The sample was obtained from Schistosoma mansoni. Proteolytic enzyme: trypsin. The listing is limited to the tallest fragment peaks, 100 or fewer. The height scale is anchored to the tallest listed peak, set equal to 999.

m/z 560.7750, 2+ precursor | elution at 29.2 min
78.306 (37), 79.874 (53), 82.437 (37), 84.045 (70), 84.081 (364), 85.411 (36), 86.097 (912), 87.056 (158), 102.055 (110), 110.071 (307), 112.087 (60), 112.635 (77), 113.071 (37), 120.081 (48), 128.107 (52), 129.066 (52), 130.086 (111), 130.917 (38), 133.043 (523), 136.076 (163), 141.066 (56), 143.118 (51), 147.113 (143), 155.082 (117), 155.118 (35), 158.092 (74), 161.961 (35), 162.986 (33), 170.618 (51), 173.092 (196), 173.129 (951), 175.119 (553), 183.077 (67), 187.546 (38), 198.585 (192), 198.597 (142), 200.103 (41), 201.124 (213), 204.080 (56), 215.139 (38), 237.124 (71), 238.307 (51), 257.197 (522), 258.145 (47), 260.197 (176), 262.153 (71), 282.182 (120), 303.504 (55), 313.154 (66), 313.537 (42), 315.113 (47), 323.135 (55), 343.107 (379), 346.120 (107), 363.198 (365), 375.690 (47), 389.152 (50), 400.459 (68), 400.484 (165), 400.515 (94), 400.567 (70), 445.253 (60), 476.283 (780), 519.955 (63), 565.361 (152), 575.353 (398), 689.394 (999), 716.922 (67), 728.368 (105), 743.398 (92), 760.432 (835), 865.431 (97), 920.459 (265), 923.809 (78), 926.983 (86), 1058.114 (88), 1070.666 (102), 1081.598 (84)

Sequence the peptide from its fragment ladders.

Precursor m/z = 560.7750, charge = 2+, neutral mass = 1119.535 Da.

We read the y series from the C-terminus, starting from water plus a proton (19.018):
y1 175.119: +156.101 = R
y2 262.153: +87.034 = S
y3 363.198: +101.045 = T
y4 476.283: +113.085 = L/I
y5 575.353: +99.070 = V
y6 689.394: +114.041 = N
y7 760.432: +71.038 = A
y8 920.459: +160.027 = C(+57.02)
Interval from the last y ion to the full peptide (MH+): 200.08 = a gap that may be A + E (this step gives no order)

Putting the steps together: (200.08 Da)C(cam)ANVLTSR. This is not a full sequence. Leu and Ile weigh the same, so both are written L.

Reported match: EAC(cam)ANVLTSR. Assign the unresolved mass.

The gap of 200.08 is EA, calculated 200.080.
Peptide mass: 1119.534 Da (calculated).

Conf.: almost certain, 99%
Ions assigned: y1 175.119, y2 262.153, y3 363.198, y4 476.283, y5 575.353, y6 689.394, y7 760.432, y8 920.459, y1-NH3 158.092, y7-NH3 743.398, b2-H2O 183.077, b3-H2O 343.107, a1 102.055, a2 173.092, int(LT) 215.139, int(C(cam)AN) 346.120, imm E-H2O 84.045, imm L/I 86.097, imm N 87.056, imm R-NH3 112.087, imm C(cam) 133.043